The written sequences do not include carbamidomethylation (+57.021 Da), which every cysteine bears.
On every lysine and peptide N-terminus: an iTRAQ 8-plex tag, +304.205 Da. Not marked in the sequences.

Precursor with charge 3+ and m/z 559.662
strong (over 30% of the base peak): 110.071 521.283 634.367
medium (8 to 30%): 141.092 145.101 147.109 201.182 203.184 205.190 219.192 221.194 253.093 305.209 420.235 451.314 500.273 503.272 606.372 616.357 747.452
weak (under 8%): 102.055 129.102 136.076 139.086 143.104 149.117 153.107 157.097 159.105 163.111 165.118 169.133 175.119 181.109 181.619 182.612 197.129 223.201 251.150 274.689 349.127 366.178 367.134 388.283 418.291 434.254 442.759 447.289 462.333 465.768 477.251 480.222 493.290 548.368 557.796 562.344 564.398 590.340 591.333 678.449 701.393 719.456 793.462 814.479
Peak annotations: y1 +K at 451.314; y2 +L at 564.398; y3 +N at 678.449; y4 +D at 793.462; y5 2+ +H at 465.768; b1 +D at 420.235; b2 +T at 521.283; b3 +I at 634.367; b4 +L at 747.452; b5 2+ +H at 442.759; b6 2+ +D at 500.273; b2-H2O at 503.272; b3-H2O at 616.357; a2 at 493.290; a3 at 606.372; a4 at 719.456; int LH at 251.150; int HD at 253.093; int LHD at 366.178; int HDN at 367.134; imm H at 110.071; whole tag at 305.209
Peptide candidates:
#1 DTILHDNLK [high]
Theoretical neutral mass: 1675.9718 Da | Explained intensity: 58% | Bonds covered: 8 of 8 | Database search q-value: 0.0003 | Neutral mass: 1675.964 Da | Stretches of unproven order: none

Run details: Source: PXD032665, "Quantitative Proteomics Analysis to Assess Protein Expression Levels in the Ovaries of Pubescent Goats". Sample species: Capra hircus. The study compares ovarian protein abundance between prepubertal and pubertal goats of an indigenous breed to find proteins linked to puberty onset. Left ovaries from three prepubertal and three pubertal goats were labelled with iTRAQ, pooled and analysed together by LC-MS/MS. Sample details: strain: Anhui white goat; material: ovary; itraq mix: prepubertal and pubertal ovaries. Digested with trypsin. For these measurements the instrument was Q Exactive HF.